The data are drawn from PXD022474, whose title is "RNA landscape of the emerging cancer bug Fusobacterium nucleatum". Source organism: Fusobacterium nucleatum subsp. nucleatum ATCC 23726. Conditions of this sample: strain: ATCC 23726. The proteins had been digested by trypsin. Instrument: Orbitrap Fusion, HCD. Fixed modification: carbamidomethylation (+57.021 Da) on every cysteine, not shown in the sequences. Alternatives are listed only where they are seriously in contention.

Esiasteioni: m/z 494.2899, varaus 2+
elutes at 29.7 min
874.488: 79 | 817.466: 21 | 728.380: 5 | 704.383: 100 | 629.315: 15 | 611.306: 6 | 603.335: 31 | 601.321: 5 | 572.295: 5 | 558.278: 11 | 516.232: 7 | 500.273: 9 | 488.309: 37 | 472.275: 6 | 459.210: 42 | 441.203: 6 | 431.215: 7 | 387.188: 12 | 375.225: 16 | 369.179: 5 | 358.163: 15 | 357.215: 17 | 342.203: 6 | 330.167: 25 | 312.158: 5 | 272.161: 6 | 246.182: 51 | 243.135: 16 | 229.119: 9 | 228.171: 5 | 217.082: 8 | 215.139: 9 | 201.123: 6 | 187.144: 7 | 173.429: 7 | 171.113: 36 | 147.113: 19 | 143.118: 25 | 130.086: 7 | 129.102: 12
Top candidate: LGITDLEVK
P(correct): 99%
Modified residues: none
Molecular formula: C44H78N10O15
Explained intensity: 89%
Cleavages seen: 8 of 8
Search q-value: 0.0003
Neutral mass: 986.565 Da
Peak assignments:
ion	m/z
y1	147.113
y2	246.182
y3	375.225
y4	488.309
y5	603.335
y6	704.383
y7	817.466
y8	874.488
b2	171.113
b5	500.273
y1-H2O	129.102
y1-NH3	130.086
y2-H2O	228.171
y3-H2O	357.215
a2	143.118
a5	472.275
IT-CO internal	187.144
DL-CO internal	201.123
IT internal	215.139
TD internal	217.082
DL internal	229.119
LE internal	243.135
GIT internal	272.161
ITD-H2O internal	312.158
ITD internal	330.167
LEV internal	342.203
DLE internal	358.163
GITD internal	387.188
TDLE internal	459.210